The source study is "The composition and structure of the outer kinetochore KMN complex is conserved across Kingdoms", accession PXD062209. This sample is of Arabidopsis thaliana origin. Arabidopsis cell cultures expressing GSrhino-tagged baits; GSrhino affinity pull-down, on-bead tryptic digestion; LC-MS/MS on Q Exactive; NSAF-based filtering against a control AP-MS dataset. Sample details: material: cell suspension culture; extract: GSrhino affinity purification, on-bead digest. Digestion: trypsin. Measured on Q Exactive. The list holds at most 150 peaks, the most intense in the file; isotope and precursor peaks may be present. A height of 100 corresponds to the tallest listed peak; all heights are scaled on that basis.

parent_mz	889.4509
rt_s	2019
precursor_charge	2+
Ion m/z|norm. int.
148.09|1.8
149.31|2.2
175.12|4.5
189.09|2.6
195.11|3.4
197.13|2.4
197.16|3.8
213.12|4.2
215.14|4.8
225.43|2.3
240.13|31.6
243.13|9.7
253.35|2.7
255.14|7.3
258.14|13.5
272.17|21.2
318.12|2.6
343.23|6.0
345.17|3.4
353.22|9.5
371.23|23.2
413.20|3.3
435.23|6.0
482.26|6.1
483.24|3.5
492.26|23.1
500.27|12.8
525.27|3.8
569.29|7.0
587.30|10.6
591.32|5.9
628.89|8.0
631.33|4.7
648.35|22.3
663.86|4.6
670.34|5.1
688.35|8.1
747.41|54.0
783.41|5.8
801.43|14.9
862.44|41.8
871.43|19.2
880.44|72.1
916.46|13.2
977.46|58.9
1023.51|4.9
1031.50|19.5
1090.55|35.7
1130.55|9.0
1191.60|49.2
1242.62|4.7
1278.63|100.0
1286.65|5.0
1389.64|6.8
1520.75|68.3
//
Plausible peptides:
#1 KEIESTIDDVGVGYPR - 98%
Modifications: none | Molecular formula: C77H124N20O28 | Theoretical neutral mass: 1776.8894 Da | Error: -1.2 ppm | Matched intensity: 91% | Cleavages seen: 14 of 15 | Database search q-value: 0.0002 | Precursor neutral mass: 1776.887 Da | Order not shown by the fragments: K1-E2
Marked peaks: y1 (175.12); internal ST (189.09); internal TI-H2O (197.13); internal TI (215.14); b2-H2O (240.13); internal EI (243.13); y2-NH3 (255.14); b2 (258.14); y2 (272.17); a3 (343.23); b3-H2O (353.22); b3 (371.23); y3 (435.23); b4-H2O (482.26); b4-NH3 (483.24); y4 (492.26); b4 (500.27); b5-H2O (569.29); b5 (587.30); y5 (591.32); y6 (648.35); b6-H2O (670.34); b6 (688.35); y7 (747.41); b7-H2O (783.41); b7 (801.43); y8 (862.44); p-H2O 2+ (880.44); b8 (916.46); y9 (977.46); b9 (1031.50); y10 (1090.55); b10 (1130.55); y11 (1191.60); y12 (1278.63); b12 (1286.65); y13-H2O (1389.64); y14 (1520.75)